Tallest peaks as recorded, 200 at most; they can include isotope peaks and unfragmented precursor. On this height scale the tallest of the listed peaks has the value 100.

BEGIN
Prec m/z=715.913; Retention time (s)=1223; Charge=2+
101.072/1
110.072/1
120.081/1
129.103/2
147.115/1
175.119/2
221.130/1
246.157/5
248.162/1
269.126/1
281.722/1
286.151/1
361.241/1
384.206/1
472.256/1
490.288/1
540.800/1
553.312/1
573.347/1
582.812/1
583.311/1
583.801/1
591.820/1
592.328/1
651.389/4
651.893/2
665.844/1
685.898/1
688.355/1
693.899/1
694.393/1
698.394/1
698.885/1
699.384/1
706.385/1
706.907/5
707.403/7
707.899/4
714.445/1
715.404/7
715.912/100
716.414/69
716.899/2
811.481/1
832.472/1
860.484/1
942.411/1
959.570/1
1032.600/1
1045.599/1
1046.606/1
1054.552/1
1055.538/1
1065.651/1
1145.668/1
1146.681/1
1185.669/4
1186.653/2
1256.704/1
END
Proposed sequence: ERLTAFLKPEAR, 0.99
Mods: none
Molecular formula: C64H107N19O18
Share of listed intensity explained: 87%
Bond coverage: 7 of 11
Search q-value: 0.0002
Precursor neutral mass: 1429.811 Da
Order not shown by the fragments: T4-A5, F6-K8, P9-E10
Assigned peaks:
175.119  y1 +R
246.157  y2 +A
472.256  y4 +PE
860.484  y7 +FLK
1032.600  y9 +TA
1145.668  y10 +L
573.347  y10^2
651.389  y11^2 +R
286.151  b2 +ER
959.570  b8
1185.669  b10 +PE
1256.704  b11 +A
583.311  y5-17
269.126  b2-17
553.312  b5-18
706.907  parent-18^2
707.403  parent-17^2
715.912  parent^2
120.081  immonium F
651.893  y11^2 13C
707.899  parent-17^2 13C
716.414  parent^2 13C
1146.681  y10 13C

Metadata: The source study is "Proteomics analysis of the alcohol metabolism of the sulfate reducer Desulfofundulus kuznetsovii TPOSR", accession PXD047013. Source species: Desulfofundulus sp. TPOSR. The peptides come from proteins digested with trypsin. Instrument: Orbitrap Exploris 480; fragmentation: HCD.